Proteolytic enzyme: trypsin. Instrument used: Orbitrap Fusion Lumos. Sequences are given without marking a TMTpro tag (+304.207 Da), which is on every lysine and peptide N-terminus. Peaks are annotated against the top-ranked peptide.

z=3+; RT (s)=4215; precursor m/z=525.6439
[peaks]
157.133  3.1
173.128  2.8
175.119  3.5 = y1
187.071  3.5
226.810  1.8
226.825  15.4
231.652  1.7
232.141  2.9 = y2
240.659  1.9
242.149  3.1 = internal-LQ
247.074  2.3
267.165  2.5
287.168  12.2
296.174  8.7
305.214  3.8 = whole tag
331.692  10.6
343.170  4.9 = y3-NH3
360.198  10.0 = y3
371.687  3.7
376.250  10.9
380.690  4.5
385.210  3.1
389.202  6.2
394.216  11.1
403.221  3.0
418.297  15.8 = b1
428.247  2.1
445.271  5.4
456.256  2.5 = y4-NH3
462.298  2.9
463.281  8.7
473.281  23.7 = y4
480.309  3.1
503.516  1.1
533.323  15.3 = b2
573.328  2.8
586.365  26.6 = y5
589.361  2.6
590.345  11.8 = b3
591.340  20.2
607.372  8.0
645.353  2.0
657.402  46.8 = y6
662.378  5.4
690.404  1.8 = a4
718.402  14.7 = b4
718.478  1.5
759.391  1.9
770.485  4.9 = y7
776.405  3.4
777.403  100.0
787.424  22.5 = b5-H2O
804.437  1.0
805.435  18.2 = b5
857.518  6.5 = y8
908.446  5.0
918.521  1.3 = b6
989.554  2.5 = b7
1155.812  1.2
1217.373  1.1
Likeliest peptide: IN(deam)GQSIAILQGR, almost certain, 99%
Precursor mass error: -0.9 ppm
Explained intensity: 46%
Bond coverage: 11 of 11
Source protein: Purine nucleoside phosphorylase (B9G79_00440, A0A1Z3N3T5)
Residues: 69-80
Taxon: Bdellovibrio bacteriovorus